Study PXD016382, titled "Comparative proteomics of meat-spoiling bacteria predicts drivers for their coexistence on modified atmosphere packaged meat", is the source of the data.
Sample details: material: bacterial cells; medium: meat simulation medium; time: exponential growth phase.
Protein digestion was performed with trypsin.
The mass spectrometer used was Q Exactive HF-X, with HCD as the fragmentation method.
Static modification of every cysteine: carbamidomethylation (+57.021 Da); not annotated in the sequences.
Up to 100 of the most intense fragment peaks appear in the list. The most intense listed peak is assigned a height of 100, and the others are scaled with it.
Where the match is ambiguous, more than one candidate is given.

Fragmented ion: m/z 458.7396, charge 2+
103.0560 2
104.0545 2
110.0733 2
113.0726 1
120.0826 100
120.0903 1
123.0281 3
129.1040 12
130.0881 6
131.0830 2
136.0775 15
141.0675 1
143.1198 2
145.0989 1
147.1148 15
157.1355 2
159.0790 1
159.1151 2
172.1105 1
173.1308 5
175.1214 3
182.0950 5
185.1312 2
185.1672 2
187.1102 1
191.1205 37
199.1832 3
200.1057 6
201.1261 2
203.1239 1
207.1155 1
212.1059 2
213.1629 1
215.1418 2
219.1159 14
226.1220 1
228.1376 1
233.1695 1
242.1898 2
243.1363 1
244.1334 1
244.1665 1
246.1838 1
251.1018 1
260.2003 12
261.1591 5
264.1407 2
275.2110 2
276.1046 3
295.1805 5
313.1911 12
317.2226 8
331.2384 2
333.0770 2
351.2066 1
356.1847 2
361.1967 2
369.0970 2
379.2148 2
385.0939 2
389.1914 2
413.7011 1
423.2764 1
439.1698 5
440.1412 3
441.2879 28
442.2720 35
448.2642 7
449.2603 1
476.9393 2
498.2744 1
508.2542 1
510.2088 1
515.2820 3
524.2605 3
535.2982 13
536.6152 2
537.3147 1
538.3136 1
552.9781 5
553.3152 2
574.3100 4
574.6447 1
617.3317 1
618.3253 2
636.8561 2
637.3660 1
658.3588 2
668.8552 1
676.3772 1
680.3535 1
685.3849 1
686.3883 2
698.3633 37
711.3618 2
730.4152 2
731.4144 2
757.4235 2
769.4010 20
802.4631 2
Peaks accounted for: 147.1148 = y1; 260.2003 = y2; 317.2226 = y3; 448.2642 = y4; 535.2982 = y5; 698.3633 = y6; 769.4010 = y7; 219.1159 = b2; 129.1040 = y1-H2O; 130.0881 = y1-NH3; 242.1898 = y2-H2O; 680.3535 = y6-H2O; 191.1205 = a2; 276.1046 = SMG internal; 389.1914 = SMGI internal; 439.1698 = YSMG internal; 104.0545 = imm M; 120.0826 = imm F; 136.0775 = imm Y
Peptide candidates:
#1 FAYSMGIK: 99%
PTMs: none
Molecular formula: C43H65N9O11S
Cleavages seen: 7 of 7
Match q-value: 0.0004
Source protein: Glucosamine-6-phosphate deaminase (nagB, A0AAW9K6A6)
Species: Carnobacterium maltaromaticum
Order taken from the database: none